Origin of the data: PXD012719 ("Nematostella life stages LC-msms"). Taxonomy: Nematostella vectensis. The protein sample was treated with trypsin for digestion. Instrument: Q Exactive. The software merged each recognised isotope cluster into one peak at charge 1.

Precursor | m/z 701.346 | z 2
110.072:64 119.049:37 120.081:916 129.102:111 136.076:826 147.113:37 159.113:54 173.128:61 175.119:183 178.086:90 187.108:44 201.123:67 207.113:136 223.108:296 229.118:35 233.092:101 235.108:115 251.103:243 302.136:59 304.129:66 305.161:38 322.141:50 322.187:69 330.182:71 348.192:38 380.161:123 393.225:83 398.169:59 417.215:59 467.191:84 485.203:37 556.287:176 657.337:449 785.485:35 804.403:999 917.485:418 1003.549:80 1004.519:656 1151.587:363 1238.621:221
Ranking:
  YSFSLFTYAFR (confidence 99%)
Modified residues: none | Formula: C70H92N14O17 | Theoretical neutral mass: 1400.6765 Da | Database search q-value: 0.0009 | Protein match: Uncharacterized protein (NEMVEDRAFT_v1g236715, A7RX67) | Precursor neutral mass: 1400.677 Da | Termini: one end was not made by the enzyme | Stretches of unproven order: none
Labelled peaks: 120.081 = Imm-F, 136.076 = Imm-Y, 173.128 = SL-CO internal, 175.119 = y(1), 201.123 = SL internal, 207.113 = SF-CO internal, 223.108 = a(2), 233.092 = b(2)-H2O, 235.108 = SF internal, 251.103 = b(2), 304.129 = SFS-H2O internal, 305.161 = y(2)-NH3, 322.141 = SFS internal, 322.187 = y(2), 330.182 = FSL-H2O internal, 348.192 = FSL internal, 380.161 = b(3)-H2O, 393.225 = y(3), 398.169 = b(3), 467.191 = b(4)-H2O, 485.203 = b(4), 556.287 = y(4), 657.337 = y(5), 804.403 = y(6), 917.485 = y(7), 1004.519 = y(8), 1151.587 = y(9), 1238.621 = y(10)